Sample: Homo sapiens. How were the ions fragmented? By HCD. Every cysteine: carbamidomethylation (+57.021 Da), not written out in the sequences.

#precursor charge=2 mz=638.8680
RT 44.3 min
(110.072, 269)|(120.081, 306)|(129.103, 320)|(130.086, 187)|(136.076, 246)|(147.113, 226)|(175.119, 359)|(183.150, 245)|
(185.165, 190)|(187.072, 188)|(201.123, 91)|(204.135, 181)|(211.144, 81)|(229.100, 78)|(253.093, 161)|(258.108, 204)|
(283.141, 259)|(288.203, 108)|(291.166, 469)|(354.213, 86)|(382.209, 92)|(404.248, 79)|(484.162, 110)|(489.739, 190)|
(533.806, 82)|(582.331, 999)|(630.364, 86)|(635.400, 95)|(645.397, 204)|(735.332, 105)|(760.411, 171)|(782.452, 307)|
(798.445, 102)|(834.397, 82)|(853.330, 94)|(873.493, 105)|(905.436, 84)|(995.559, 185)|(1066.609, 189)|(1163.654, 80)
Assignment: LPANVHQLISGK
Confidence: 90%
Formula: C57H97N17O16 | Calculated mass: 1275.7299 Da | Mass error: -6.6 ppm | Explained intensity: 64% | Precursor neutral mass: 1275.721 Da | Stretches of unproven order: N4-V5
Ions assigned:
H immonium	110.072
y1-H2O	129.103
y1-NH3	130.086
y1	147.113
a2	183.150
internal-IS	201.123
y2	204.135
b2	211.144
internal-PAN	283.141
y3	291.166
internal-PANV	382.209
y4	404.248
y10²⁺	533.806
y11²⁺	582.331
precursor-NH3²⁺	630.364
y6	645.397
b7	760.411
y7	782.452
b8	873.493
y9	995.559
y10	1066.609
y11	1163.654